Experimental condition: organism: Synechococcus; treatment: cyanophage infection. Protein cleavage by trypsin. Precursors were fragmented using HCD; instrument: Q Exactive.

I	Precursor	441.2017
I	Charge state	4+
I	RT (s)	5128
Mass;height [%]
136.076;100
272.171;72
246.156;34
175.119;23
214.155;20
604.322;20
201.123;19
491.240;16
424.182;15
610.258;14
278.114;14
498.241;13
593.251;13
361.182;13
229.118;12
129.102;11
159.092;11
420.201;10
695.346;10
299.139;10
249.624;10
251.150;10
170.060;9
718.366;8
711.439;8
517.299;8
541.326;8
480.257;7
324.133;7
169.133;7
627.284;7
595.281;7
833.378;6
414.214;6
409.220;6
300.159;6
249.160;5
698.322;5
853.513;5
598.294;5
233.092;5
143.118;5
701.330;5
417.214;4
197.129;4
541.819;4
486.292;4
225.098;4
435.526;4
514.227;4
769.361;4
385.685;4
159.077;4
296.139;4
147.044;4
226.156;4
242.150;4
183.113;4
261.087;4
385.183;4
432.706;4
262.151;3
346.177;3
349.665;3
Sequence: YYLHSAEEAAEHN(deam)AR
Confidence in the match: confident, 99%
Modifications: deamidation on N13 | Matched intensity: 37% | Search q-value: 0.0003 | Neutral mass: 1760.778 Da | Residues the ladder does not order: Y1-A6
Fragment assignments:
136.076: immonium Y
175.119: y1
246.156: y2
249.624: y4²⁺
299.139: a2
349.665: y6²⁺
361.182: y3
385.183: y7²⁺
409.220: int LHSA
414.214: int YLH
498.241: y4
514.227: y9²⁺
610.258: y5-NH3
627.284: y5
698.322: y6
769.361: y7